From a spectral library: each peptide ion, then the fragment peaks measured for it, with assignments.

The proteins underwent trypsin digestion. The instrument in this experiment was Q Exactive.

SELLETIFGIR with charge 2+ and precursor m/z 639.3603
102.055/31 E immonium
109.028/50
112.088/38 R-NH3 immonium
116.005/29
120.081/244 F immonium
126.055/78
129.103/125
130.050/32
130.086/53
136.076/48
136.972/39
143.118/55
154.050/144
159.092/36
171.077/49
173.129/30
175.119/200 y1
187.144/42
189.087/471 a2
199.181/207 int LL-CO
217.082/999 b2
227.175/78 int LL
263.109/63
302.169/42 a3
326.171/81 int LET-H2O
330.166/256 b3
344.182/64 int LET
345.225/54 y3
475.262/61 y4-NH3
492.292/126 y4
636.340/54
706.429/375 y6
707.422/101
752.407/54
817.450/65 y7-H2O
829.393/62
835.464/717 y7
948.541/444 y8
1061.631/115 y9
1321.792/61
Chance of being right: 0.99